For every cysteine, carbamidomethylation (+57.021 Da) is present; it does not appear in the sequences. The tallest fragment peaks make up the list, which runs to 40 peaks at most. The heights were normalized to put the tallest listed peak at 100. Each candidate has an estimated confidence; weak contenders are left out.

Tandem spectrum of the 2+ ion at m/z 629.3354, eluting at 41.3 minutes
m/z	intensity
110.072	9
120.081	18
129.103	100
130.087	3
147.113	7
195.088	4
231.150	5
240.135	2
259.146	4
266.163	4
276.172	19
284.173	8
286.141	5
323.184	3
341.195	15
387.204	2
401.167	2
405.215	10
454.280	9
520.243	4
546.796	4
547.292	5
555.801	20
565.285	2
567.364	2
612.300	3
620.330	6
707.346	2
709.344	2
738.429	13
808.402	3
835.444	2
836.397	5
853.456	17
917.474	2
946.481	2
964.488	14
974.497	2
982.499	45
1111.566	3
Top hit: FKEDGNILGHK
Assignment confidence: very high, 99%
Elemental formula: C56H88N16O17
Theoretical neutral mass: 1256.6513 Da
Mass error: +3.9 ppm
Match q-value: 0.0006
Peptide ends: one end was not made by the enzyme
Marked peaks:
129.103	y1-H2O
982.499	y9
555.801	y10²⁺
276.172	b2
120.081	imm. F
853.456	y8
341.195	y3
964.488	y9-H2O
738.429	y7
405.215	b3
454.280	y4
110.072	imm. H
284.173	y2
147.113	y1
620.330	precursor-H2O²⁺
547.292	y10-NH3²⁺
266.163	y2-H2O
520.243	b4
195.088	internal GH
546.796	y10-H2O²⁺
259.146	b2-NH3
130.087	y1-NH3
1111.566	b10
323.184	y3-H2O
387.204	b3-H2O
567.364	y5
835.444	y8-H2O
974.497	b9
917.474	b8

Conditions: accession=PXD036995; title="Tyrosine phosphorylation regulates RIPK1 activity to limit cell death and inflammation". The analysed material came from Homo sapiens. The study asks how tyrosine phosphorylation of RIPK1 regulates TNF-induced cell death and inflammation. For the proteomics part, Flag-tagged human RIPK1 was overexpressed in HEK293T cells and immunoprecipitated to identify associated proteins, including candidate kinases, by LC-MS/MS of excised gel bands. Experimental condition: strain: HEK293T; material: cells; genotype: overexpression of Flag-tagged human RIPK1; treatment: anti-Flag pull-down of Flag-RIPK1; extract: anti-Flag immunoprecipitate, in-gel tryptic digest. The proteins were cleaved with trypsin. Spectra from Orbitrap Fusion, fragmentation method HCD.